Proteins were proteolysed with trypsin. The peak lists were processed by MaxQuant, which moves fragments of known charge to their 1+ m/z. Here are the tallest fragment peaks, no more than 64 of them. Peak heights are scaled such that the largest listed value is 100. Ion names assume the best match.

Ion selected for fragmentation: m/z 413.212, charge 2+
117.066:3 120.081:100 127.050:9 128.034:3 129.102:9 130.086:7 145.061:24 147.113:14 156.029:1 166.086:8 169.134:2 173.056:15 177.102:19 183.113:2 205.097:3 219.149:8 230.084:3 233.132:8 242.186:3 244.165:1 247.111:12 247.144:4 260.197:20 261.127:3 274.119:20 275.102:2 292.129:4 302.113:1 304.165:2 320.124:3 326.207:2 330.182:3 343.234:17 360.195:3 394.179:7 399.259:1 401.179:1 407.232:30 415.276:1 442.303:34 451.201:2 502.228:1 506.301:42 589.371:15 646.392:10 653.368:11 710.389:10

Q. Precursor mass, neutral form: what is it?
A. 824.409 Da, from (m/z − 1.00728) × 2.

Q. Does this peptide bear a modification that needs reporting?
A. Yes. Reportable: deamidation on N1 and oxidation on M5.

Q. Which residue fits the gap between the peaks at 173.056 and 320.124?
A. The residue matching the gap of 147.068 is phenylalanine (F), residue mass 147.068.

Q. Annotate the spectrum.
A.
| m/z | ion |
|---|---|
| 147.113 | y_1 |
| 260.197 | y_2 |
| 407.232 | y_3 |
| 506.301 | y_4 |
| 653.368 | y_5 |
| 710.389 | y_6 |
| 173.056 | b_2 |
| 320.124 | b_3 |
| 129.102 | y_1-H2O |
| 130.086 | y_1-NH3 |
| 242.186 | y_2-H2O |
| 343.234 | y_3-CH4SO |
| 442.303 | y_4-CH4SO |
| 589.371 | y_5-CH4SO |
| 646.392 | y_6-CH4SO |
| 156.029 | b_2-NH3 |
| 302.113 | b_3-H2O |
| 401.179 | b_4-H2O |
| 502.228 | b_5-CH4SO |
| 145.061 | a_2 |
| 292.129 | a_3 |
| 177.102 | int(GF-CO) |
| 205.097 | int(GF) |
| 219.149 | int(FV-CO) |
| 233.132 | int(M(ox)L-CO) |
| 247.111 | int(VM(ox)) |
| 247.144 | int(FV) |
| 261.127 | int(M(ox)L) |
| 304.165 | int(GFV) |
| 360.195 | int(VM(ox)L) |
| 394.179 | int(FVM(ox)) |
| 451.201 | int(GFVM(ox)) |
| 120.081 | imm(F) |

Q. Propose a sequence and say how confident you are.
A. N(deam)GFVM(ox)LK, high

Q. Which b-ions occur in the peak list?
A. b2 and b3.

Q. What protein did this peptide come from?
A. Eukaryotic translation initiation factor 5A (eIF-5A, P62925, Spodoptera frugiperda), residues 30 to 36.